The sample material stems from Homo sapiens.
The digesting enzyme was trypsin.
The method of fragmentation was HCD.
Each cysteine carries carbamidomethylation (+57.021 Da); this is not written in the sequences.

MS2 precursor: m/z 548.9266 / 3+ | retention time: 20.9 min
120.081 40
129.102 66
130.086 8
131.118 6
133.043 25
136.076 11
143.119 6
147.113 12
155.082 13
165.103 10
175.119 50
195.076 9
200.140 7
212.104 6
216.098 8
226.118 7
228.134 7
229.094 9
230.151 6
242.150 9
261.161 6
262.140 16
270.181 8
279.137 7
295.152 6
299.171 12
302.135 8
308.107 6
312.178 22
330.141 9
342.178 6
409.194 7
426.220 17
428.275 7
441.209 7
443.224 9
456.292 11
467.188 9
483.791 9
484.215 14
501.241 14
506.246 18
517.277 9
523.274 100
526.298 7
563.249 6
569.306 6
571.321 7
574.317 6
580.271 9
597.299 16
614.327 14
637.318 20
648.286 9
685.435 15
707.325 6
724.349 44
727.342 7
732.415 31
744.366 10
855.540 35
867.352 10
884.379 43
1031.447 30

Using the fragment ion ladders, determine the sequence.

With a charge of 3+, the precursor at m/z 548.9266 amounts to 1643.758 Da as a neutral molecule.

y series | from C-terminus | start H2O + H+ (19.018):
y1 175.119: +156.101 = R
y2 312.178: +137.059 = H
y3 426.220: +114.042 = N
y4 523.274: +97.054 = P
y5 637.318: +114.044 = N
y6 724.349: +87.031 = S
y7 884.379: +160.030 = C(+57.02)
y8 1031.447: +147.068 = F
Last y ion to whole peptide (MH+): 613.32 = a stretch of undetermined residues

b series, read from the N-terminus, starting from a proton (1.007):
b ion 501.241: +500.234 = a stretch of undetermined residues
b ion 614.327: +113.086 = L/I

These steps get as far as [500.234]LFCSNPNHR, leaving the gaps open. I and L are not distinguished.

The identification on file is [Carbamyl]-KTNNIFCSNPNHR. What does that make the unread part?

[Carbamyl]-KTNN weighs 500.234, for the gap of 500.234.
Its calculated mass is 1643.759 Da, and the precursor gives 1643.758.

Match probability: 99%
Interpreted peaks: 523.27: y4+; 175.12: y1+; 724.35: y6+; 884.38: y7+; 120.08: imm(F); 1031.45: y8+; 133.04: imm(C(cam)); 312.18: y2+; 637.32: y5+; 506.25: y4-NH3+; 426.22: y3+; 597.30: b5-NH3+; 262.14: y4++; 501.24: b4+; 484.22: b4-NH3+; 614.33: b5+; 867.35: y7-NH3+; 744.37: b6-NH3+; 443.22: int(TNNI); 330.14: int(TNN); 229.09: int(NN); 216.10: int(TN); 228.13: int(NI); 409.19: y3-NH3+; 200.14: int(NI-CO); 342.18: int(NNI); 308.11: int(FC); 707.33: y6-NH3+; 295.15: y2-NH3+; 261.16: int(IF); 212.10: int(NP)